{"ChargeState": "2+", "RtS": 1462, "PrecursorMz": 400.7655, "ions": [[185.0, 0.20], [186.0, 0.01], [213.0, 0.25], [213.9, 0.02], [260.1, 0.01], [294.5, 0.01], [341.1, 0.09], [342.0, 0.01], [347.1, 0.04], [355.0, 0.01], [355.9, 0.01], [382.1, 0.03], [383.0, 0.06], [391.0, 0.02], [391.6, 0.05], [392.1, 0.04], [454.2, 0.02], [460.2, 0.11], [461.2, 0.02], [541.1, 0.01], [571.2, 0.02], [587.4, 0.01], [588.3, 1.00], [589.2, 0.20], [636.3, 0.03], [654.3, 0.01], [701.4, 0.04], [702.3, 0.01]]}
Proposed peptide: VLQSIIK - very low; VLQSLLK - very low; LVKEALK - very low
Precursor neutral mass: 799.516 Da
Peak assignments (first sequence):
a2 185.0
b2 213.0
y2 260.1
b3 341.1
parent-H2O++ 391.6
y4 460.2
y4 isotope 461.2
y5 588.3
y5 isotope 589.2
b6-H2O 636.3
b6 654.3
y6 701.4
y6 isotope 702.3

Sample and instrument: The sample was prepared from Homo sapiens. The study asks which serum proteins travel with IgA1 in circulating immune complexes in IgA nephropathy. Serum IgA1 from patients and healthy controls was purified and separated by size exclusion chromatography into three molecular forms: immune complexes, polymeric IgA1 and monomeric IgA1. Each form was proteolytically digested and its proteome profiled by LC-MS. Sample details: material: blood serum; extract: monomeric IgA1 fraction. Proteins were cut into peptides with trypsin. The instrument was LTQ Orbitrap Velos. Expect fragment mass errors of up to 0.5 m/z.